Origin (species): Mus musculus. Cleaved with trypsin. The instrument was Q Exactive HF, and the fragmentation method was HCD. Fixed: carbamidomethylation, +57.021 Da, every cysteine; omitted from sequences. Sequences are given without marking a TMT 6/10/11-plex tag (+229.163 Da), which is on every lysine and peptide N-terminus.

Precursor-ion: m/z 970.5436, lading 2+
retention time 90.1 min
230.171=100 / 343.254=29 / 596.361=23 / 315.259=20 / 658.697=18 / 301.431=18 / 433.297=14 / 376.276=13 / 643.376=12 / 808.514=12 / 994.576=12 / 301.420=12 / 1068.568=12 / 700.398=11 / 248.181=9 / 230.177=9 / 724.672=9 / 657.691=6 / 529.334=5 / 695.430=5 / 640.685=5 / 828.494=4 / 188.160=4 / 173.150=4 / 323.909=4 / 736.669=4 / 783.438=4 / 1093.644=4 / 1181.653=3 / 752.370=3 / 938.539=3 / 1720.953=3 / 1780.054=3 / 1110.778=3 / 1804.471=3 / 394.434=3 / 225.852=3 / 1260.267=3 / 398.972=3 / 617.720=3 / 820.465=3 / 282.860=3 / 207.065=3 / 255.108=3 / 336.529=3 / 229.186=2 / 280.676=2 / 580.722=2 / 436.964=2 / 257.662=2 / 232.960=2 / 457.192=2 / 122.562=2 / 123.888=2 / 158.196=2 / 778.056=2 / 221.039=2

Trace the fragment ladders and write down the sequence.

Charge 2+ and m/z 970.5436 put the neutral mass of the precursor at 1939.073 Da.

y ions: C-terminus first, starting mass water plus a proton (19.018):
y1 376.276: +357.258 = K(+229.16)
y2 433.297: +57.021 = G
y3 596.361: +163.064 = Y
y4 695.430: +99.069 = V
y5 808.514: +113.084 = L/I
y 994.576: +186.062 = a gap that may be W, or A + D, or E + G (this step gives no order)
y 1093.644: +99.068 = V
Step from the final y ion to the whole peptide (MH+): 846.44 = an unassigned stretch

b series, read from the N-terminus, beginning at a proton (1.007):
b1 343.254: +342.247 = L/I with the terminal +229.16
b2 529.334: +186.080 = W
b3 643.376: +114.042 = N
b4 700.398: +57.022 = G

From b 700.398, y 1093.644 and the neutral mass: 147.05 = M(+15.99)

These steps get as far as LWNGM[Oxidation]V[186.062 Da]LVYGK, leaving the gaps open. Any L could be I.

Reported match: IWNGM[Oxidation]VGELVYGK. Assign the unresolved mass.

GE accounts for the 186.062 gap (calc. 186.064).
Calculated mass 1939.064 Da; observed 1939.073 Da.

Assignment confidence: very high
Explained peaks:
mz,ion
376.28,y1
433.30,y2
596.36,y3
695.43,y4
808.51,y5
994.58,y7
1093.64,y8
343.25,b1
529.33,b2
643.38,b3
700.40,b4
783.44,b5-CH4SO
1068.57,b8-CH4SO
1181.65,b9-CH4SO
315.26,a1
938.54,precursor-CH4SO^2+
230.17,intact tag